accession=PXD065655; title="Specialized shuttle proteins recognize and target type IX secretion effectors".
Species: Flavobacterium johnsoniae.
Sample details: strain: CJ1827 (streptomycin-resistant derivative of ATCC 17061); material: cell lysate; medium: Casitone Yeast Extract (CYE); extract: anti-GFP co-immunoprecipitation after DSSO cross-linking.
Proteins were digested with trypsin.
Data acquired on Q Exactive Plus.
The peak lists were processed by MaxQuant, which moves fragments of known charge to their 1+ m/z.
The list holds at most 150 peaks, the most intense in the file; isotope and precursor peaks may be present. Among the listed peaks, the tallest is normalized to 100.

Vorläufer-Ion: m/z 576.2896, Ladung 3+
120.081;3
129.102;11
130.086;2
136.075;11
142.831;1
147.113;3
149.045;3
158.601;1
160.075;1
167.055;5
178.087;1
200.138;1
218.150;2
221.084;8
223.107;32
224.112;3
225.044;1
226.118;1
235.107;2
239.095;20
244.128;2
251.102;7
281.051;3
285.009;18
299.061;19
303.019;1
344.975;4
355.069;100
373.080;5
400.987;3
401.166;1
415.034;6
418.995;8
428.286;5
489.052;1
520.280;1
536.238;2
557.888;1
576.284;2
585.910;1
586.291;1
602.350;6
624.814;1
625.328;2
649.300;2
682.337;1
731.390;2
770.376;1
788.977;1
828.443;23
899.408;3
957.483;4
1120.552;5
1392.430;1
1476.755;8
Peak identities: 129.102: y1-H2O, 130.086: y1-NH3, 136.075: imm Y, 147.113: y1, 200.138: y2-H2O, 218.150: y2, 223.107: a2, 224.112: a2 iso1, 251.102: b2, 401.166: PESS internal, 428.286: y4, 536.238: DKYE internal, 576.284: parent+++, 602.350: y6, 682.337: y12++, 731.390: y7, 770.376: b6, 828.443: y8, 899.408: b7, 957.483: y9, 1120.552: y10, 1476.755: y13
Assignment: SYLDKYEPESSPLAK
Match confidence: 99%
PTMs: none | Chemical formula: C78H119N17O27 | Precursor error: +0.5 ppm | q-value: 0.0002 | Protein's organism: Flavobacterium johnsoniae | Precursor neutral mass: 1725.847 Da | Order not shown by the fragments: S1-Y2, D4-K5, P12-L13